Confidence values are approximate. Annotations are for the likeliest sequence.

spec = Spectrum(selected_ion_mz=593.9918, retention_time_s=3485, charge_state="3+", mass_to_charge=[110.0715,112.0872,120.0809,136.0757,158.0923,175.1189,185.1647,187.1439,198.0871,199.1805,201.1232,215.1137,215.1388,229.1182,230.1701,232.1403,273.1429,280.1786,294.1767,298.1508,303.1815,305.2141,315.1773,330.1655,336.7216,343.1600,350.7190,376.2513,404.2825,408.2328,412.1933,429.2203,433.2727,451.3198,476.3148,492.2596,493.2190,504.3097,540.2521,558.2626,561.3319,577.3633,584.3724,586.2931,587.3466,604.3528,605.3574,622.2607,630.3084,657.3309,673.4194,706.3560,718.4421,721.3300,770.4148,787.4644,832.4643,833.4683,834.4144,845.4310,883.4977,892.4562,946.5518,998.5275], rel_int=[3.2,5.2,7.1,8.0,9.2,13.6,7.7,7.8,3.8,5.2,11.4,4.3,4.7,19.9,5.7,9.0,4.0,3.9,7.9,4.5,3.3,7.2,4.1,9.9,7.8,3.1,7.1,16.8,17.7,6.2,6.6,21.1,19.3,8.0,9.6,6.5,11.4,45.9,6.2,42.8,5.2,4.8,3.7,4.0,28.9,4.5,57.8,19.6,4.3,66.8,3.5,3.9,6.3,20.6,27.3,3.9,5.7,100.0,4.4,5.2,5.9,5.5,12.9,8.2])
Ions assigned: 175.1189 = y(1) | 232.1403 = y(2) | 493.2190 = y(4) | 622.2607 = y(5) | 721.3300 = y(6) | 834.4144 = y(7) | 376.2513 = b(1) | 433.2727 = b(2) | 504.3097 = b(3) | 605.3574 = b(4) | 718.4421 = b(5) | 833.4683 = b(6) | 946.5518 = b(7) | 158.0923 = y(1)-NH3 | 215.1137 = y(2)-NH3 | 315.1773 = y(3)-CH4SO | 429.2203 = y(4)-CH4SO | 558.2626 = y(5)-CH4SO | 657.3309 = y(6)-CH4SO | 770.4148 = y(7)-CH4SO | 883.4977 = y(8)-CH4SO | 998.5275 = y(9)-CH4SO | 587.3466 = b(4)-H2O | 476.3148 = a(3) | 577.3633 = a(4) | 187.1439 = int TL-CO | 201.1232 = int LD-CO | 215.1388 = int TL | 229.1182 = int LD | 330.1655 = int TLD | 343.1600 = int VEN | 112.0872 = immonium R-NH3 | 305.2141 = intact tag
Ranking:
#1 (+304.21)-AGATLDLLVENM(+15.99)GR: 99%
Calculated mass: 1778.9521 Da
Intensity explained: 78%
Cleavages seen: 12 of 13
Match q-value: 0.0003
Protein: Beta-galactosidase (GLB1, P16278)
Protein positions: 469-482
Precursor neutral mass: 1778.954 Da
Order not shown by the fragments: N11-M12

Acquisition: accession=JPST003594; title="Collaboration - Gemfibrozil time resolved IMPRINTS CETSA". Sample origin: Homo sapiens. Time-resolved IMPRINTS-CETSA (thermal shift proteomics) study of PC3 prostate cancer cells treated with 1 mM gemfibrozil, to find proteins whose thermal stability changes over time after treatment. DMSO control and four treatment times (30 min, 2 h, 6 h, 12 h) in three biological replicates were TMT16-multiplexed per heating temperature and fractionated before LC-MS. PC3 cells treated with gemfibrozil or DMSO, heat-challenged at several temperatures, soluble proteins digested, TMT16 labelled and pooled per temperature, fractionated offline, analysed on a Q Exactive. The digesting enzyme was trypsin. MS2 spectra: HCD, acquired on Q Exactive.